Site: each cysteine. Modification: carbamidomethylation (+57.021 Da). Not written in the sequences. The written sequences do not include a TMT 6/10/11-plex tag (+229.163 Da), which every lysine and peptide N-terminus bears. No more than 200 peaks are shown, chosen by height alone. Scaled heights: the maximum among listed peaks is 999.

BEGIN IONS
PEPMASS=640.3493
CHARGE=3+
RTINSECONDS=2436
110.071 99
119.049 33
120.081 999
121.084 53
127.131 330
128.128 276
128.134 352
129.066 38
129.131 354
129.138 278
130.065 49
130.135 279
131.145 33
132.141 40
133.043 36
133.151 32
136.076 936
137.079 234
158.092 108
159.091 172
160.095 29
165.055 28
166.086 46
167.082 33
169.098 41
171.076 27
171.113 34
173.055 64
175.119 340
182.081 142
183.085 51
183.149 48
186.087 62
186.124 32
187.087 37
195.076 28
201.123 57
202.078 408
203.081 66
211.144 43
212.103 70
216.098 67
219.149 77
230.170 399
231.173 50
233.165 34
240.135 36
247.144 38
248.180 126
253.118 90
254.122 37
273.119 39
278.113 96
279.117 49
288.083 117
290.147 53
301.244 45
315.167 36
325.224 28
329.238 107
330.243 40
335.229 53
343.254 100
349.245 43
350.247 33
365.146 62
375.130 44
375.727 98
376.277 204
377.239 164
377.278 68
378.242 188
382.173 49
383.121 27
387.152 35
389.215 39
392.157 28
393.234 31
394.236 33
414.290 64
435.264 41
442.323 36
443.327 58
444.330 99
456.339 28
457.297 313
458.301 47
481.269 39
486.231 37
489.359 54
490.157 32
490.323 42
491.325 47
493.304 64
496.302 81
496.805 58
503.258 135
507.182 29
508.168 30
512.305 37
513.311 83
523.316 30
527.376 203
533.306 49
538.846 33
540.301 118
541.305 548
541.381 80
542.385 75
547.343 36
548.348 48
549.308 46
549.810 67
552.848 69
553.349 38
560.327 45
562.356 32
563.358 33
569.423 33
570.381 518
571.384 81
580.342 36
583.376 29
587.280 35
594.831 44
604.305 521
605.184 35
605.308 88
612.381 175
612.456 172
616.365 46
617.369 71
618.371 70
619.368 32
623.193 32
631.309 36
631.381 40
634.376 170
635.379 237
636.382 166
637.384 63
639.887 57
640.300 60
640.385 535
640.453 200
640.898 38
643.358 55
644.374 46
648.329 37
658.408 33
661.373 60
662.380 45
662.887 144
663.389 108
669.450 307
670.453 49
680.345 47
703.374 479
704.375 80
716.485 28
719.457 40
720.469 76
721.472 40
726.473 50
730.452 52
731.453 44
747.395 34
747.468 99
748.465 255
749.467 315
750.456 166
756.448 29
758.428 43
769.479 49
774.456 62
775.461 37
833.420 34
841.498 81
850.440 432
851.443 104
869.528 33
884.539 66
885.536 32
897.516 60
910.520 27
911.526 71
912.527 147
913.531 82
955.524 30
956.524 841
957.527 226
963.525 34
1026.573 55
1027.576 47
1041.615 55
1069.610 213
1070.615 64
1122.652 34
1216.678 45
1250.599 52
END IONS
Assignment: VQLVGDDLFVTNVDR, probability 0.99
Mods: only the fixed ones
Elemental formula: C82[13C]4H140N21[15N]O27
Calculated monoisotopic mass: 1918.0363 Da
Error: -5.3 ppm
Intensity explained: 43%
Cleavages seen: 14 of 14
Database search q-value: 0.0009
Peak identities:
immonium F	120.081
immonium F+i	121.084
tag reporter	127.131
tag reporter	128.128
tag reporter	128.134
tag reporter	129.131
tag reporter	129.138
tag reporter	130.135
tag reporter	131.145
y1-NH3	158.092
y1	175.119
whole tag	230.170
whole tag+i	231.173
y2-NH3	273.119
internal-GDD	288.083
y2	290.147
a1	301.244
internal-VTN	315.167
b1	329.238
b1+i	330.243
internal-VGDD	387.152
y3	389.215
b2	457.297
b2+i	458.301
y4-NH3	486.231
y4	503.258
b3	570.381
b3+i	571.384
y5-NH3	587.280
y5	604.305
y5+i	605.308
b4	669.450
b4+i	670.453
y6	703.374
y6+i	704.375
b5	726.473
y7-NH3	833.420
b6	841.498
y7	850.440
y7+i	851.443
b7	956.524
b7+i	957.527
y8	963.525
a8	1041.615
b8	1069.610
b8+i	1070.615
b9	1216.678
y11	1250.599

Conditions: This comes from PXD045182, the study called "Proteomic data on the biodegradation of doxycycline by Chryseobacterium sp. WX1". The sample was sourced from Chryseobacterium sp. P567. The sample: strain: WX1; material: cells; time: 24 h; medium: doxycycline degradation medium. The peptides come from proteins digested with trypsin. The peptide ions were fragmented by HCD; the mass spectrometer was Orbitrap Exploris 480.